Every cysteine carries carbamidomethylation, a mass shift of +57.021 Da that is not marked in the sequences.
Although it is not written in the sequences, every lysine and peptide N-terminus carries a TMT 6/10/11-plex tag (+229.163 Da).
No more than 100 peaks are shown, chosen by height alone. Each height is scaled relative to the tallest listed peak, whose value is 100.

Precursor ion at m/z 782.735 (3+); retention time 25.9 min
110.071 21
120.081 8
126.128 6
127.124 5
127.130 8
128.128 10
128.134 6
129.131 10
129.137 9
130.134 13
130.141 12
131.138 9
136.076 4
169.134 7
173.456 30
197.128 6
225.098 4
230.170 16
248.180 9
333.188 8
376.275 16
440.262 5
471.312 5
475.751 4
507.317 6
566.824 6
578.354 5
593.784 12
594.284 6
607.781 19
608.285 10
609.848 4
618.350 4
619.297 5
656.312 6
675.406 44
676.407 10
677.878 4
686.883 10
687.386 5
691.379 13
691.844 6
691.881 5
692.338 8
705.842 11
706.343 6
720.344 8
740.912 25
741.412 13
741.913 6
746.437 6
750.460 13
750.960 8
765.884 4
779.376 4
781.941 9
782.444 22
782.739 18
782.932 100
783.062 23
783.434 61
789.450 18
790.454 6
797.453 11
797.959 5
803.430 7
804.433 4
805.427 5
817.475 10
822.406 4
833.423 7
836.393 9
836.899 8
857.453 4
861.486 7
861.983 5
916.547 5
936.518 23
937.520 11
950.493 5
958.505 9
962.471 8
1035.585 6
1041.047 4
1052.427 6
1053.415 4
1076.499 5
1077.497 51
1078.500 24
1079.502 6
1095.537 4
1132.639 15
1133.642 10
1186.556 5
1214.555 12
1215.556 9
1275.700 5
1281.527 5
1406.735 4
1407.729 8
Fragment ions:
y1 +K	376.28
y2 +M	507.32
y3 +A	578.35
y4 +P	675.41
y5 +N	789.45
y6 +F	936.52
y7 +V	1035.59
y8 +P	1132.64
y8^2	566.82
b3 +EME	619.30
b4 +T	720.34
b5 +L	833.42
b6 +E	962.47
b7 +D	1077.50
b8 +H	1214.56
b8^2	607.78
b9^2 +P	656.31
b10^2 +V	705.84
b11^2 +F	779.38
b12^2 +N	836.39
a8	1186.56
precursor^3	782.74
int(PV-CO)	169.13
int(PV)	197.13
H immonium	110.07
F immonium	120.08
cleaved tag	230.17
reporter ion	126.13
reporter ion	127.12
reporter ion	127.13
reporter ion	128.13
reporter ion	128.13
reporter ion	129.13
reporter ion	129.14
reporter ion	130.13
reporter ion	130.14
reporter ion	131.14
b8^2 isotope	608.29
y4 isotope	676.41
b10^2 isotope	706.34
y5 isotope	790.45
b12^2 isotope	836.90
y6 isotope	937.52
b7 isotope	1078.50
b7 2nd isotope	1079.50
y8 isotope	1133.64
b8 isotope	1215.56
Suggested sequence: EMETLEDHPVFNPAMK
Conf.: 99%
PTMs: only the fixed ones
Chemical formula: C98[13C]8H166N22[15N]2O31S2
Calculated mass: 2345.1801 Da
Explained intensity: 49%
Backbone bonds with an ion: 13 of 15
Protein match: ATP-dependent RNA helicase DHX29 (DHX29, Q7Z478)
Protein positions: 303-318

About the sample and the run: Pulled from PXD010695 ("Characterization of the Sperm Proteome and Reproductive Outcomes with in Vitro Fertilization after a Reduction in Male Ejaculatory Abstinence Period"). Taxonomy: Homo sapiens. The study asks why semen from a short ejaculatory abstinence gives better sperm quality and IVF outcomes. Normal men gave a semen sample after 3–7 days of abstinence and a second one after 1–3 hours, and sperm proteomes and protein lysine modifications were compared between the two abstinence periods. Recorded for this sample: material: sperm from semen; clinical group: normal. Peptides were generated by digestion with trypsin. The peptide ions were fragmented by HCD; the mass spectrometer was Orbitrap Fusion.